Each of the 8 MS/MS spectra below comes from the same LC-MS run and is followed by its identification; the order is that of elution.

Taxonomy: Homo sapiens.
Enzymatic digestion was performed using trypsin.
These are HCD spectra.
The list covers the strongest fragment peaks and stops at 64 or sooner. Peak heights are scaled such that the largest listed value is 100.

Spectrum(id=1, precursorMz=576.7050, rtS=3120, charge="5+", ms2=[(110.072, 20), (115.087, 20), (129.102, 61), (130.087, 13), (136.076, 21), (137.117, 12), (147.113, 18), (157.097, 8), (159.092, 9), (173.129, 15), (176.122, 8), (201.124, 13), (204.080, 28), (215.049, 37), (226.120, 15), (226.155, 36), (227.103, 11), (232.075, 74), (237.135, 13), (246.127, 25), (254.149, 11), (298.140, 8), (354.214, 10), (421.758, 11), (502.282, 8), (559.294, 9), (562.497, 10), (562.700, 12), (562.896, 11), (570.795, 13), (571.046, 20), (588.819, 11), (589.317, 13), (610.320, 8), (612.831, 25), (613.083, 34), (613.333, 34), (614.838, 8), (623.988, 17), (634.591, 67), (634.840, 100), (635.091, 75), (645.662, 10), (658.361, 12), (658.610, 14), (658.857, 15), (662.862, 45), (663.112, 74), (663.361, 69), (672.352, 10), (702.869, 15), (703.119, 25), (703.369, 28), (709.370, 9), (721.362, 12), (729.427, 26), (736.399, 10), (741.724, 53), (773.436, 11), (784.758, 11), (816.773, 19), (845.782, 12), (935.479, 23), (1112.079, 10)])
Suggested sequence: AC[Carbamidomethyl]ISPKPQKPWDKDAWEIPRESIK, very strong
Calculated mass: 2878.4800 Da; Precursor error: +3.0 ppm; Bond coverage: 13 of 23
Identified fragments: 232.08: b(2), 129.10: y(1)-H2O, 741.72: y(18)+++, 204.08: a(2), 729.43: y(6), 935.48: y(15)++, 816.77: y(20)+++, 147.11: y(1), 623.99: y(15)+++, 130.09: y(1)-NH3, 845.78: y(21)+++, 562.70: y(23)^5 13C, 421.76: y(7)++, 562.90: y(23)^5 13C2, 354.21: internal KPQ, 562.50: y(23)^5, 1112.08: y(18)++, 672.35: y(11)++, 736.40: y(12)++, 159.09: W immonium, 709.37: y(17)+++, 614.84: y(10)++

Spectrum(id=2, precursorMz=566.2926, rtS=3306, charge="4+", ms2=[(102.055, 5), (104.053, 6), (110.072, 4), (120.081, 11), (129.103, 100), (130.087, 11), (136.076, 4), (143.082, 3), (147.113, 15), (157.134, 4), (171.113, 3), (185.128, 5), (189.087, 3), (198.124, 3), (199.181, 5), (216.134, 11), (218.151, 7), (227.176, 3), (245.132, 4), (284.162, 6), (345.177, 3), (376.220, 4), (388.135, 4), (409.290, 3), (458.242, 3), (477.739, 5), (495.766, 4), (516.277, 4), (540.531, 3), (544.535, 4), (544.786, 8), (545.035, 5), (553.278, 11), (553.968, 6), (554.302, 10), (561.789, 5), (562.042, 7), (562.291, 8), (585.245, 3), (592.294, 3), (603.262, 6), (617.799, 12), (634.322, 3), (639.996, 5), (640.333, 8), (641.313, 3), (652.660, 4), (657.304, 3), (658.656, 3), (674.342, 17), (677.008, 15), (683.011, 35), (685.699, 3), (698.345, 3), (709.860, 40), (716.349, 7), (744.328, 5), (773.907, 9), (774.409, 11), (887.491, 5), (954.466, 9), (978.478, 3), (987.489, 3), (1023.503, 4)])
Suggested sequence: SKEEELKALEDRLESESAAK, very strong
Calculated mass: 2261.1387 Da; Precursor error: +1.2 ppm; Bond coverage: 15 of 19
Identified fragments: 129.10: y(1)-H2O, 709.86: y(13)++, 683.01: y(18)+++, 674.34: y(12)++, 147.11: y(1), 617.80: y(11)++, 130.09: y(1)-NH3, 216.13: b(2), 774.41: y(14)++ 13C, 553.28: y(10)++, 554.30: y(15)+++ 13C, 773.91: y(14)++, 562.29: parent-H2O++++ 13C2, 640.33: y(17)+++ 13C, 544.79: y(19)++++ 13C, 716.35: b(6), 562.04: parent-H2O++++ 13C, 218.15: y(2), 603.26: b(5), 553.97: y(15)+++, 185.13: internal AL, 561.79: parent-H2O++++, 102.06: E immonium, 640.00: y(17)+++, 545.04: y(19)++++ 13C2, 388.14: internal EEE, 376.22: y(4), 495.77: y(9)++, 544.54: y(19)++++, 157.13: internal AL-CO, 516.28: y(14)+++, 198.12: b(2)-H2O, 658.66: b(17)+++, 987.49: b(17)++, 978.48: b(17)-H2O++, 592.29: y(6), 143.08: internal AA, 345.18: b(3), 458.24: b(8)++

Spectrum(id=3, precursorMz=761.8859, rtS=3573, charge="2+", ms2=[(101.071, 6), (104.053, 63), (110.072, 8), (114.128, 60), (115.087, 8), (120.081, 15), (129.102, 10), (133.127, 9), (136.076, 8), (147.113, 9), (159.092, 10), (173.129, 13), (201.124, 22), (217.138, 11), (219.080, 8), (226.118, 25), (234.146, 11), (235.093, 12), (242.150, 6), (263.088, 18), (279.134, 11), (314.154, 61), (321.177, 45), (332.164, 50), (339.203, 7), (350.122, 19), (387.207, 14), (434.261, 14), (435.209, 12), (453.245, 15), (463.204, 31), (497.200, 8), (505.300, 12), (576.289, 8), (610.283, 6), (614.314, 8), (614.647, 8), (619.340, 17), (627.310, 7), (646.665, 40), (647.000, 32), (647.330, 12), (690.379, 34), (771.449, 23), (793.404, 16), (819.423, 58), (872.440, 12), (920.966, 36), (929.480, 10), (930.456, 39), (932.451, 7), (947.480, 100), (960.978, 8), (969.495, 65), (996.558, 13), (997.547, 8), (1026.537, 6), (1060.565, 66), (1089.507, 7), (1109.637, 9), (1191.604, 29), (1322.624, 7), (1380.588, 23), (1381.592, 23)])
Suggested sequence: LSMMIQEANAISSK, very strong
Calculated mass: 1521.7531 Da; Precursor error: +2.7 ppm; Bond coverage: 12 of 13
Identified fragments: 947.48: y(9), 1060.57: y(10), 104.05: M immonium, 314.15: b(3)-H2O, 819.42: y(8), 332.16: b(3), 321.18: y(3), 930.46: y(9)-NH3, 690.38: y(7), 463.20: b(4), 1191.60: y(11), 201.12: b(2), 350.12: internal SMM, 263.09: internal MM, 619.34: y(6), 434.26: y(4), 173.13: a(2), 505.30: y(5), 435.21: a(4), 235.09: internal MM-CO, 234.15: y(2), 129.10: y(1)-H2O, 147.11: y(1), 576.29: b(5), 219.08: internal SM, 1089.51: b(10), 242.15: internal IQ, 101.07: Q immonium

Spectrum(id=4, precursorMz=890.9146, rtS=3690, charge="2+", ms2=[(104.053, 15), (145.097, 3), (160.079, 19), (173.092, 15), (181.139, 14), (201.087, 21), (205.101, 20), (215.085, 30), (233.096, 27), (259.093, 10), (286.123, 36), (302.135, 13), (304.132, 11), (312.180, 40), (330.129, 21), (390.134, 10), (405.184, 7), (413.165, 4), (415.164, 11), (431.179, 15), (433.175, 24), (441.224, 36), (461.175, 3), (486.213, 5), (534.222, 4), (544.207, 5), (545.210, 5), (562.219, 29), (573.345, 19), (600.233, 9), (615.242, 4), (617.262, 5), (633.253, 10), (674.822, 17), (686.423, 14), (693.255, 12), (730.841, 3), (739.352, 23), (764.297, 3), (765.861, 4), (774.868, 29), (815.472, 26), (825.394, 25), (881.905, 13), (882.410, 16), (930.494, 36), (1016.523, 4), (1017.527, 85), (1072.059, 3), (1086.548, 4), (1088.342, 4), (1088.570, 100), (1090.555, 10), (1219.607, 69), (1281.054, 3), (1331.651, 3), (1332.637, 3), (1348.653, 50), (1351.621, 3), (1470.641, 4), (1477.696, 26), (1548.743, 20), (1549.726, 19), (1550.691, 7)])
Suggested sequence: MTAEEMASDELRELR, very strong
Calculated mass: 1779.8131 Da; Precursor error: +0.8 ppm; Bond coverage: 11 of 14
Identified fragments: 1088.57: y(9), 1017.53: y(8), 1219.61: y(10), 1348.65: y(11), 930.49: y(7), 286.12: b(3)-H2O, 215.09: b(2)-H2O, 774.87: y(13)++, 562.22: b(5), 233.10: b(2), 815.47: y(6), 1477.70: y(12), 825.39: y(14)++, 433.18: b(4), 739.35: y(12)++, 330.13: internal AEE, 201.09: internal AE, 205.10: a(2), 1548.74: y(13), 573.35: y(4), 674.82: y(11)++, 882.41: parent-NH3++, 173.09: internal TA, 431.18: internal TAEE, 104.05: M immonium, 686.42: y(5), 302.14: internal TAE, 881.91: parent-H2O++, 693.26: b(6), 304.13: b(3), 415.16: b(4)-H2O, 259.09: internal EE, 390.13: internal EEM, 544.21: b(5)-H2O, 765.86: y(13)-H2O++, 534.22: a(5), 764.30: b(7), 730.84: y(12)-NH3++, 145.10: internal TA-CO

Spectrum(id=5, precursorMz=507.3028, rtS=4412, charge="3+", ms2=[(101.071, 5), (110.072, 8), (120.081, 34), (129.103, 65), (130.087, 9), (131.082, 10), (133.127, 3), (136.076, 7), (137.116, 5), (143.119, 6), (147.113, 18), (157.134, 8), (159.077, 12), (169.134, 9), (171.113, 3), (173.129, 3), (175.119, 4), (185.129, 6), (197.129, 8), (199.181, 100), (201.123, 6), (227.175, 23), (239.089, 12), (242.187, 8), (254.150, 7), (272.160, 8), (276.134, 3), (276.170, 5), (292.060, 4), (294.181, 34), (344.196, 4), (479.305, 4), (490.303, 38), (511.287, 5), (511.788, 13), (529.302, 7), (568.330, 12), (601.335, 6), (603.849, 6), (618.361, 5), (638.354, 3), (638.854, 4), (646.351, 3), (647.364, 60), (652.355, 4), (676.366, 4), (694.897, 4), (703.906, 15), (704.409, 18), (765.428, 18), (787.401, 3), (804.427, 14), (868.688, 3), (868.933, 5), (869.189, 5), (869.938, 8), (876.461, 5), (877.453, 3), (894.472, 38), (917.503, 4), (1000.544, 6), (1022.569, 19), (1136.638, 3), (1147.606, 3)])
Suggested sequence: LLSALKEFQPVFK, very strong
Calculated mass: 1518.8810 Da; Precursor error: +3.7 ppm; Bond coverage: 12 of 12
Identified fragments: 199.18: a(2), 129.10: y(1)-H2O, 647.36: y(11)++, 490.30: y(4), 894.47: y(7), 294.18: y(2), 120.08: F immonium, 227.18: b(2), 1022.57: y(8), 765.43: y(6), 704.41: y(12)++ 13C, 147.11: y(1), 703.91: y(12)++, 511.79: y(8)++, 159.08: internal SA, 568.33: y(9)++, 131.08: internal SA-CO, 130.09: y(1)-NH3, 197.13: y(3)++, 242.19: internal LK, 157.13: internal AL-CO, 272.16: internal LSA, 254.15: internal LSA-H2O, 185.13: internal AL, 603.85: y(10)++, 201.12: internal LS, 601.34: y(5)-NH3, 876.46: y(7)-H2O, 276.17: y(2)-H2O, 618.36: y(5), 101.07: Q immonium, 638.85: y(11)-NH3++, 694.90: y(12)-H2O++, 344.20: internal PVF, 877.45: y(7)-NH3, 638.35: y(11)-H2O++, 276.13: internal FQ, 173.13: internal LS-CO

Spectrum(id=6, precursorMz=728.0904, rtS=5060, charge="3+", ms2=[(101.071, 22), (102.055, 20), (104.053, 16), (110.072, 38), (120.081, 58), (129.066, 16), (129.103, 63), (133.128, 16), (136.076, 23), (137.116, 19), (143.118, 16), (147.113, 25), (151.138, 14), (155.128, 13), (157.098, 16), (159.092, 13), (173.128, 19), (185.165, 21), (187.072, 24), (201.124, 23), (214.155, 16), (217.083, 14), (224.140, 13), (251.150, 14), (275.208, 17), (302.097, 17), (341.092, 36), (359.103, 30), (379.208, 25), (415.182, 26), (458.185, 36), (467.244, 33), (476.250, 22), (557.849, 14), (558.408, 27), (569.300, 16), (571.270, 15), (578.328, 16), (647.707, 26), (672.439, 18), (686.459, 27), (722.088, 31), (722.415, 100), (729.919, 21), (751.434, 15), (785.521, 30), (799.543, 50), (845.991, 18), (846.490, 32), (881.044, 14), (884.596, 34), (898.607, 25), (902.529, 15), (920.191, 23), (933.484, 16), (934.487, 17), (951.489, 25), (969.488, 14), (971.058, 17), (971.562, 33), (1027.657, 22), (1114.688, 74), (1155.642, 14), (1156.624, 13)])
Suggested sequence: QLHISSTTTVSEVIQGLLKK, very strong
Calculated mass: 2181.2369 Da; Precursor error: +5.7 ppm; Bond coverage: 12 of 19
Identified fragments: 722.42: parent-NH3+++, 1114.69: y(10), 129.10: y(1)-H2O, 799.54: y(7), 110.07: H immonium, 971.56: y(18)++ 13C, 846.49: y(16)++ 13C, 722.09: parent-H2O+++, 686.46: y(6), 558.41: y(5), 647.71: y(18)+++, 951.49: b(9)-H2O, 379.21: b(3), 898.61: y(8), 147.11: y(1), 201.12: internal IS, 101.07: a(1), 476.25: b(9)-H2O++, 1027.66: y(9), 102.06: E immonium, 173.13: internal IS-CO, 845.99: y(16)++, 275.21: y(2), 971.06: y(18)++, 214.16: a(2), 569.30: b(11)-H2O++, 902.53: y(17)++, 251.15: internal LH, 969.49: b(9), 217.08: internal SE, 557.85: y(10)++, 224.14: b(2)-H2O

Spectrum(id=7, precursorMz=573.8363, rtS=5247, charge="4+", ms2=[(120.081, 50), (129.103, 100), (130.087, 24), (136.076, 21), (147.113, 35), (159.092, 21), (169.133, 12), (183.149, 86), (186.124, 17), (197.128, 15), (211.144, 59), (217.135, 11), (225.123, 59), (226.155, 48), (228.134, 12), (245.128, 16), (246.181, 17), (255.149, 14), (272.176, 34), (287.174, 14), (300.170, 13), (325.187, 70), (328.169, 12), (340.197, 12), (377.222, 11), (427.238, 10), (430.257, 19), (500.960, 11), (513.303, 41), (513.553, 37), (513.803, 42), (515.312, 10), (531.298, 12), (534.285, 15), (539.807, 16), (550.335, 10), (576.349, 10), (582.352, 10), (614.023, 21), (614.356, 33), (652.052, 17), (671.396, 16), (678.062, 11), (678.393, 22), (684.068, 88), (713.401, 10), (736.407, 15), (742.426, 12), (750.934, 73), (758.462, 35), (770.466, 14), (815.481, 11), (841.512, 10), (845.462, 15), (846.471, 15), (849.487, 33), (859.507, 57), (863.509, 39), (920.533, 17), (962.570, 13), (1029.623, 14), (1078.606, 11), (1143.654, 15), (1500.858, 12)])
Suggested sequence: [Acetyl]-SLPLNPKPFLNGLTGKPVMVK, very strong
Calculated mass: 2291.3075 Da; Precursor error: +3.7 ppm; Bond coverage: 12 of 20
Identified fragments: 129.10: y(1)-H2O, 684.07: y(19)+++, 750.93: y(14)++, 325.19: internal PLN, 225.12: b(2)-H2O, 859.51: y(8), 120.08: F immonium, 513.80: y(19)++++ 13C2, 513.30: y(19)++++, 863.51: y(16)++, 513.55: y(19)++++ 13C, 147.11: y(1), 758.46: y(7), 614.36: y(17)+++ 13C, 130.09: y(1)-NH3, 614.02: y(17)+++, 430.26: y(8)++, 920.53: y(17)++, 246.18: y(2), 1143.65: y(11), 1029.62: y(10), 287.17: y(5)++, 340.20: internal NPK, 328.17: internal PVM, 742.43: y(14)-NH3++, 1500.86: y(14), 500.96: y(14)+++, 377.22: y(3), 550.34: internal PLNPK, 515.31: y(10)++, 427.24: internal PVMV

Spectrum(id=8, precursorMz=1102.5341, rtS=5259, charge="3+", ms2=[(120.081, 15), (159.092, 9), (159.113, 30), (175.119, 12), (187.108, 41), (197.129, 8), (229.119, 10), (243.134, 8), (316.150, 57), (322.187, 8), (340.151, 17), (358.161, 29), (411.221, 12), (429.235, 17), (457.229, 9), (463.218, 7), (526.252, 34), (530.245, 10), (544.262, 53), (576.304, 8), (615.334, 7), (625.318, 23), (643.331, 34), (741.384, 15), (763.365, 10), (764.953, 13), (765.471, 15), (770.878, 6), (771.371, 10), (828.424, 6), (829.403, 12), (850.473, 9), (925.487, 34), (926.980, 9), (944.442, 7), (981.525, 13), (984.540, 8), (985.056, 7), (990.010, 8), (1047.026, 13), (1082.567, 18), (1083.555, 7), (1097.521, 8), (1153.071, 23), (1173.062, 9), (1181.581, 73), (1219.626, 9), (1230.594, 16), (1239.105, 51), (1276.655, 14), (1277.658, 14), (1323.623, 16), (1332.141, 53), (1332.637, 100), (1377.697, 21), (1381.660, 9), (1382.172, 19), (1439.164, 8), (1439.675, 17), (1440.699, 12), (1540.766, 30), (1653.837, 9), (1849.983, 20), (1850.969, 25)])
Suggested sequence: SVELDVWDGPDNEPVIYTGHTMTSQIVFR, very strong
Calculated mass: 3304.5710 Da; Precursor error: +2.9 ppm; Bond coverage: 21 of 28
Identified fragments: 1332.64: y(23)++ 13C, 1181.58: y(21)++, 316.15: b(3), 544.26: b(5), 1332.14: y(23)++, 1239.11: y(22)++, 187.11: b(2), 526.25: b(5)-H2O, 643.33: b(6), 925.49: y(16)++, 159.11: a(2), 1540.77: y(13), 358.16: internal ELD, 1153.07: y(20)++, 625.32: b(6)-H2O, 1377.70: y(12), 1849.98: y(16), 1382.17: y(24)++ 13C, 1082.57: y(9), 340.15: internal ELD-H2O, 1439.68: y(25)++ 13C, 429.24: b(4), 1230.59: y(22)-NH3++, 1323.62: y(23)-NH3++, 120.08: F immonium, 1277.66: y(11) 13C, 1276.66: y(11), 1047.03: y(18)++, 981.53: y(8), 829.40: b(7), 175.12: y(1), 411.22: b(4)-H2O, 229.12: internal VE, 1653.84: y(14), 1381.66: y(24)++, 159.09: W immonium, 850.47: y(7), 1219.63: y(10), 457.23: internal VELD, 1173.06: y(21)-NH3++, 322.19: y(2), 1439.16: y(25)++, 243.13: internal EL, 990.01: y(17)++, 197.13: internal PV, 944.44: b(8), 615.33: a(6), 770.88: y(13)++